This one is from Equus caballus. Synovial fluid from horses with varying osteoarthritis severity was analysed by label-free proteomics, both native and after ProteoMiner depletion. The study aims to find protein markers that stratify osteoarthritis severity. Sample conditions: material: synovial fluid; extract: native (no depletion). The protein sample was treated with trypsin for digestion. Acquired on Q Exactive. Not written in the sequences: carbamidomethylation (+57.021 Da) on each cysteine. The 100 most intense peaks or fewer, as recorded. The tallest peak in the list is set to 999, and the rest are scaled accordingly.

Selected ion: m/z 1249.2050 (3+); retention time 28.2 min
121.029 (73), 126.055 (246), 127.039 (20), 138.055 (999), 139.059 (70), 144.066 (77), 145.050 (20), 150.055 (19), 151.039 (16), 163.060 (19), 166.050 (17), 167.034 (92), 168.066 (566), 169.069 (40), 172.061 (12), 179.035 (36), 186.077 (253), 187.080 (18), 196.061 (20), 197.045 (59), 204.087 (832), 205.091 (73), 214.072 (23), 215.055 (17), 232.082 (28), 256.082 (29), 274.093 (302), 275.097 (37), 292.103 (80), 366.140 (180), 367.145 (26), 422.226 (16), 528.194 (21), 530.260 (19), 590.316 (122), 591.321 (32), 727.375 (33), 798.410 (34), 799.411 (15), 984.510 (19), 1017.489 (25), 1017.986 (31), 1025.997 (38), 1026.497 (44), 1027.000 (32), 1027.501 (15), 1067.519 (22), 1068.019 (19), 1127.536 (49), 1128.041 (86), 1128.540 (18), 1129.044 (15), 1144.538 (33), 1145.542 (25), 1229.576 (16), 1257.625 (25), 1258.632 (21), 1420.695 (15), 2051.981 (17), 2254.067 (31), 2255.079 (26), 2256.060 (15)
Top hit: SSLNQTYICSVAHPASSTK carrying about 1695 Da of N-glycan of unsettled composition (strong)
Fragment matches:
* 138.055 = ox HexNAc fragment
* 139.059 = ox HexNAc fragment 13C
* 144.066 = ox HexNAc fragment
* 168.066 = ox HexNAc-2H2O
* 169.069 = ox HexNAc-2H2O 13C
* 186.077 = ox HexNAc-H2O
* 187.080 = ox HexNAc-H2O 13C
* 204.087 = ox HexNAc
* 205.091 = ox HexNAc 13C
* 274.093 = ox NeuAc-H2O
* 275.097 = ox NeuAc-H2O 13C
* 292.103 = ox NeuAc
* 366.140 = ox HexHexNAc
* 367.145 = ox HexHexNAc 13C
* 422.226 = y4
* 528.194 = ox Hex2HexNAc
* 530.260 = b5
* 590.316 = y6
* 591.321 = y6 13C
* 727.375 = y7
* 798.410 = y8
* 799.411 = y8 13C
* 984.510 = y10
* 1025.997 = Y0 2+
* 1026.497 = Y0 2+ 13C
* 1027.000 = Y0 2+ 13C2
* 1027.501 = Y0 2+ 13C3
* 1127.536 = y11-NH3
* 1128.540 = y11-NH3 13C
* 1144.538 = y11
* 1145.542 = y11 13C
* 1257.625 = y12
* 1258.632 = y12 13C
* 1420.695 = y13
* 2254.067 = Y1
* 2255.079 = Y1 13C